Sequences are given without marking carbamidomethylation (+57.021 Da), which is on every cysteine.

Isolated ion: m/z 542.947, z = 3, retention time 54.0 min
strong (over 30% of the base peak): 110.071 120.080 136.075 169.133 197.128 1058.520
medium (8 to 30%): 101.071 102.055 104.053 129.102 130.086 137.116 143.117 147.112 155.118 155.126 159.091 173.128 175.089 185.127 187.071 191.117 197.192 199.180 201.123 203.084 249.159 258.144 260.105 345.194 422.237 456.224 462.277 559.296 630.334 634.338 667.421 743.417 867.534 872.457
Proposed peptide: PVMAGIGEEIAHFQK (99%)
Explained intensity: 69%
Cleavages seen: 9 of 14
From protein: Nuclear pore complex protein Nup214 (NUP214, P35658)
Position in protein: 701-715
Neutral mass: 1625.819 Da
Residues the ladder does not order: P1-V2, M3-G5, G7-E8, F13-Q14
Fragment annotation: 169.133 -> a2; 120.080 -> F immonium; 197.128 -> b2; 110.071 -> H immonium; 1058.520 -> y9; 260.105 -> int MAG; 129.102 -> y1-H2O; 630.334 -> y5; 102.055 -> E immonium; 147.112 -> y1; 422.237 -> y3; 559.296 -> y4; 743.417 -> y6; 130.086 -> y1-NH3; 203.084 -> int MA; 175.089 -> int MA-CO; 456.224 -> b5; 104.053 -> M immonium; 185.127 -> int IA; 187.071 -> int GE; 872.457 -> y7; 258.144 -> y2-NH3; 101.071 -> Q immonium

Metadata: Sample species: Homo sapiens. Sample details: strain: HEK293; material: cells; extract: total proteome; method: SILAC labelling; fraction: 10. Fragmentation was carried out by HCD.